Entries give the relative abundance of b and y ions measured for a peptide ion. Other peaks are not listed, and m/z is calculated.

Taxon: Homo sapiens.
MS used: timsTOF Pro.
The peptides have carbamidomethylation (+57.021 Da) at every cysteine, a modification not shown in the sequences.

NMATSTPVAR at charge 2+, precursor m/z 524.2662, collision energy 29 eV
802.442 / 100 y8
731.405 / 60 y7
630.357 / 57 y6
543.325 / 57 y5
442.277 / 33 y4

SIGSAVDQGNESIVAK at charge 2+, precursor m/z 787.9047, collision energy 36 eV
1317.664 / 20 y13
1258.591 / 15 b13
1230.632 / 35 y12
1159.595 / 73 y11
1145.507 / 71 b12
1060.527 / 31 y10
1058.475 / 29 b11
945.500 / 60 y9
817.441 / 46 y8
758.368 / 50 b8
646.377 / 17 y6
630.309 / 83 b7
517.334 / 36 y5
515.282 / 56 b6
430.302 / 31 y4
416.214 / 85 b5
345.177 / 100 b4
317.218 / 59 y3
201.123 / 49 b2

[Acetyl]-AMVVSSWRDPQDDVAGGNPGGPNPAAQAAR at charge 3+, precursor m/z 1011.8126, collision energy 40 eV
1628.737 / 16 b14
1414.642 / 24 b12
1405.693 / 4 y16
1334.656 / 27 y15
1277.635 / 35 y14
1220.613 / 34 y13
1116.031 / 48 y23²⁺
1106.570 / 4 y12
1074.504 / 55 b9
1069.982 / 55 b21²⁺
1012.960 / 22 b19²⁺
1009.517 / 29 y11
980.467 / 39 y21²⁺
959.477 / 28 b8
952.496 / 32 y10
931.941 / 37 y20²⁺
907.412 / 45 b17²⁺
895.474 / 38 y9
878.902 / 35 b16²⁺
850.391 / 19 b15²⁺
814.872 / 49 b14²⁺
810.398 / 23 y18²⁺
765.338 / 43 b13²⁺
703.350 / 43 y16²⁺
684.379 / 53 y7
617.296 / 33 b6
610.810 / 27 y13²⁺
553.789 / 100 y12²⁺
530.264 / 43 b5
516.289 / 47 y5
505.262 / 64 y11²⁺
448.241 / 39 y9²⁺
445.252 / 59 y4
443.232 / 60 b4
344.164 / 39 b3
342.693 / 36 y7²⁺
245.095 / 10 b2

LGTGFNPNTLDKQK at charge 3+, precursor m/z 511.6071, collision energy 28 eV
1057.564 / 52 y9
943.521 / 100 y8
846.468 / 73 y7
732.425 / 70 y6
710.365 / 82 y13²⁺
681.854 / 92 y12²⁺
631.377 / 40 y5
631.330 / 91 y11²⁺
629.825 / 79 b12²⁺
529.285 / 49 y9²⁺
518.293 / 66 y4
472.264 / 75 y8²⁺
403.266 / 67 y3
275.171 / 38 y2

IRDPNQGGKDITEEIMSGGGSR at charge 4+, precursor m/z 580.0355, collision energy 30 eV
1081.538 / 18 b10
1024.471 / 8 y20²⁺
1022.457 / 16 y10
966.512 / 9 b9
838.417 / 17 b8
833.923 / 28 b15²⁺
781.395 / 21 b7
777.381 / 37 b14²⁺
768.870 / 15 y15²⁺
764.372 / 23 y8
724.374 / 24 b6
712.860 / 31 b13²⁺
651.288 / 27 y7
648.339 / 49 b12²⁺
597.815 / 31 b11²⁺
596.315 / 26 b5
541.273 / 34 b10²⁺
520.247 / 100 y6
483.759 / 28 b9²⁺
482.272 / 26 b4
433.215 / 33 y5
385.219 / 28 b3
382.690 / 31 y8²⁺
376.194 / 28 y4
298.661 / 46 b5²⁺
270.192 / 44 b2
175.119 / 3 y1

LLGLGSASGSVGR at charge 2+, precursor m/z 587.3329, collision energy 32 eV
1060.575 / 11 y12
947.490 / 49 y11
890.469 / 23 y10
777.385 / 100 y9
756.425 / 26 b9
720.363 / 40 y8
633.331 / 23 y7
612.372 / 30 b7
562.294 / 84 y6
541.334 / 30 b6
475.262 / 41 y5
418.241 / 22 y4
331.209 / 23 y3
284.197 / 20 b3
227.175 / 20 b2